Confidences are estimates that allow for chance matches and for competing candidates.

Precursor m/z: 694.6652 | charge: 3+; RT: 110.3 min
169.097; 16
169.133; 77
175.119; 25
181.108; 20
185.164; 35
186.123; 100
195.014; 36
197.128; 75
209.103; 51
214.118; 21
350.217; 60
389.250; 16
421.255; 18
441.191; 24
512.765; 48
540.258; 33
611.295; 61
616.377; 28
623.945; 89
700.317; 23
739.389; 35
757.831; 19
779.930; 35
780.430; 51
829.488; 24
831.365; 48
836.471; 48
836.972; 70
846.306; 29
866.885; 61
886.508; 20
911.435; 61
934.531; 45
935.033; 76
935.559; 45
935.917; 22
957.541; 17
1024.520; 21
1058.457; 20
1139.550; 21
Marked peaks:
ion	m/z
y1 +R	175.12
y3 +YC	441.19
y4 +V	540.26
y5 +A	611.30
y6 +K	739.39
y8 +GD	911.44
y9 +L	1024.52
y9(2+)	512.77
y10 +D	1139.55
y12(2+) +ME	700.32
y13(2+) +D	757.83
y14(2+) +F	831.37
y15(2+) +A	866.89
y16(3+) +H	623.95
b3 +IVH	350.22
b4 +A	421.26
b9	1058.46
a2	185.16
Possible identities: {"IVHAFDMEDLGDKAVYCR": "99%"}
Chemical formula: C91H140N24O28S2; Theoretical neutral mass: 2080.9710 Da; Mass error: +1.3 ppm; Matched intensity: 43%; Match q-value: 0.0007; Source protein: CDGSH iron-sulfur domain-containing protein 1 (CISD1, Q9NZ45); Position in protein: 56-73; Species: Homo sapiens

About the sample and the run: Species in the dataset: Homo sapiens and Mus musculus. For digestion, trypsin was used. The peptides were measured on Q Exactive.